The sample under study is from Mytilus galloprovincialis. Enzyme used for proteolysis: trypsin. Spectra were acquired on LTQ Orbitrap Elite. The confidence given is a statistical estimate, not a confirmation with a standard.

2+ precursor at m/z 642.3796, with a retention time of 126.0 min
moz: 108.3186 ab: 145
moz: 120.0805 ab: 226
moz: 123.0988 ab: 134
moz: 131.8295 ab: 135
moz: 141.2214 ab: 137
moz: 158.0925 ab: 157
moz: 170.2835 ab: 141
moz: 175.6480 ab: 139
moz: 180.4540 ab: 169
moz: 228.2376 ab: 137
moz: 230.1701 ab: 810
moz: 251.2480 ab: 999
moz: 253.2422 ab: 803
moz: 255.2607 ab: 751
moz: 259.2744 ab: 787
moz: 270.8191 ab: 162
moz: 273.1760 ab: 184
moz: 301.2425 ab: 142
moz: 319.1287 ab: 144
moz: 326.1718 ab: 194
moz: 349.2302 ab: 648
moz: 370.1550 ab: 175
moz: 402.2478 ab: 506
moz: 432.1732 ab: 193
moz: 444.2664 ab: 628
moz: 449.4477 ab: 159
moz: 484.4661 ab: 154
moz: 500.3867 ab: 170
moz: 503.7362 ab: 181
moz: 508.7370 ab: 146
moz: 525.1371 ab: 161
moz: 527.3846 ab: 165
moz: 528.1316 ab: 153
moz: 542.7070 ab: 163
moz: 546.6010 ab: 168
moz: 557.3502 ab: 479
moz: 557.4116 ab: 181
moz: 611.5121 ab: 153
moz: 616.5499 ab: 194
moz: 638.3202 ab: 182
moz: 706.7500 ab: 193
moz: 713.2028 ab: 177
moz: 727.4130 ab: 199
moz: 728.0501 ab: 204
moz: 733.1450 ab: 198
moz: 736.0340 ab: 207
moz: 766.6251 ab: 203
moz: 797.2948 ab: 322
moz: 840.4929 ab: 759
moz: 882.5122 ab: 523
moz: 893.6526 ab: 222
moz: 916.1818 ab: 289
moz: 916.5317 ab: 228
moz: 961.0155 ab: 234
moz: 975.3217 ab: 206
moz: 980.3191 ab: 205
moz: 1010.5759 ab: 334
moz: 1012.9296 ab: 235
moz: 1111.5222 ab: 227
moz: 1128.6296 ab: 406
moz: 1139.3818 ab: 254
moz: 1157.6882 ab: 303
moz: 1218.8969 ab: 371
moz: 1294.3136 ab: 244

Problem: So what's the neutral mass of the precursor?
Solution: It comes to 1282.745 Da, via (m/z − 1.00728) × 2.

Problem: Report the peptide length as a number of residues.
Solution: It contains 9 residues.

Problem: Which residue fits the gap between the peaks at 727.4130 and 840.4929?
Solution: gap=113.0799; residue=leucine or isoleucine (L/I); residue mass=113.0841

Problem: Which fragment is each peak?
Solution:
mz,ion
402.2478,y3 +QVR
727.4130,y6 +PID
840.4929,y7 +L
444.2664,b2 +[TMT6plex]-VD
557.3502,b3 +L
882.5122,b6 +PID
1010.5759,b7 +Q
158.0925,y1-NH3
301.2425,a1
326.1718,int. DLP
230.1701,intact tag

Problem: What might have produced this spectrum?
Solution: [TMT6plex]-VDLPIDQVR
Posterior probability: 0.95

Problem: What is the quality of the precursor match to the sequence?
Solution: From the calculated m/z, 642.3797, an error of -0.1 ppm follows.